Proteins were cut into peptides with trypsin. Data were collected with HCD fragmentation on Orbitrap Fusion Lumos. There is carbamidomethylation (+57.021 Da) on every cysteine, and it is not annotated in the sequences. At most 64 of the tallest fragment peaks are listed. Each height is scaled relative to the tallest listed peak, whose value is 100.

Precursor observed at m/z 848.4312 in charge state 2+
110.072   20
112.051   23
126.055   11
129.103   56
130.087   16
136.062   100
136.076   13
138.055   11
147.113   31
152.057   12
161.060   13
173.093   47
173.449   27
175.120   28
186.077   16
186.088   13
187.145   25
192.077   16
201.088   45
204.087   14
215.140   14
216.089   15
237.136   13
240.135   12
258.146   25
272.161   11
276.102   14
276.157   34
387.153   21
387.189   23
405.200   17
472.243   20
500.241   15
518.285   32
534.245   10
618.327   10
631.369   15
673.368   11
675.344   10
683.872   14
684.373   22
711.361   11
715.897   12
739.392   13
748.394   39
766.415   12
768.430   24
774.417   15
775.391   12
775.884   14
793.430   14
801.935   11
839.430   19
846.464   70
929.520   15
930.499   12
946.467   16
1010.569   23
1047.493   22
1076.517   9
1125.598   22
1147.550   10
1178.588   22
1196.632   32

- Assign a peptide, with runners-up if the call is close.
  AEEGLADNKHILEEK
ID confidence: almost certain

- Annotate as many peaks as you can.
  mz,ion
147.113,y1
276.157,y2
405.200,y3
518.285,y4
631.369,y5
768.430,y6
1010.569,y8
1125.598,y9
1196.632,y10
683.872,y12²⁺
748.394,y13²⁺
201.088,b2
387.153,b4
500.241,b5
1178.588,b11
129.103,y1-H2O
130.087,y1-NH3
258.146,y2-H2O
387.189,y3-H2O
739.392,y13-H2O²⁺
1047.493,b10-H2O
173.093,a2
472.243,a5
839.430,prec-H2O²⁺
110.072,H immonium
684.373,y12²⁺ M+1

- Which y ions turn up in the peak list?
  y1, y2, y3, y4, y5, y6, y8, y9, y10, y12 and y13.

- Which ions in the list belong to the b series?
  b2, b4, b5 and b11.